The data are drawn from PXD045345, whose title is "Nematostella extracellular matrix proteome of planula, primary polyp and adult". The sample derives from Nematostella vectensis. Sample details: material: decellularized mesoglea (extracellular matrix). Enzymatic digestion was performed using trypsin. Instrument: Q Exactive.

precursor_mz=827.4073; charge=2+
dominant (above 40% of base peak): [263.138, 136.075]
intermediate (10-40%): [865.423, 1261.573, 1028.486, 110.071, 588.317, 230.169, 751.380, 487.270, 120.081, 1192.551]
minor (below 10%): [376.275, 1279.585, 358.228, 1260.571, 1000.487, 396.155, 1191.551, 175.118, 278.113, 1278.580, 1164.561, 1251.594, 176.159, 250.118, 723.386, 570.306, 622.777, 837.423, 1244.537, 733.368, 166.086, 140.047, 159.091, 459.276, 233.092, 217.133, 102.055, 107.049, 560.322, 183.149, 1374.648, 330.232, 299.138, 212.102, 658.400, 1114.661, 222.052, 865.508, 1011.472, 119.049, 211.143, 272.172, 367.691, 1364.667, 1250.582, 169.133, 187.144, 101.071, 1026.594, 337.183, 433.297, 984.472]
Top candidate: [+229.1629]-QETYNYYSLPF
How sure: firm, 99%
Theoretical neutral mass: 1652.7925 Da | Precursor mass error: +4.5 ppm | Share of listed intensity explained: 74% | Bond coverage: 10 of 10 | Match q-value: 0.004 | Specificity: one end was not made by the enzyme | Residues the ladder does not order: none
Annotated peaks: 166.086 [y1], 263.138 [y2], 358.228 [b1], 487.270 [b2], 588.317 [b3], 751.380 [b4], 865.423 [b5], 1028.486 [b6], 1191.551 [b7], 1278.580 [b8], 570.306 [b3-H2O], 733.368 [b4-H2O], 1260.571 [b8-H2O], 1374.648 [b9-NH3], 330.232 [a1], 459.276 [a2], 560.322 [a3], 723.386 [a4], 837.423 [a5], 1000.487 [a6], 1250.582 [a8], 183.149 [LP-CO internal], 211.143 [LP internal], 250.118 [YN-CO internal], 278.113 [YN internal], 101.071 [immonium Q], 102.055 [immonium E], 120.081 [immonium F], 136.075 [immonium Y], 230.169 [tag ion]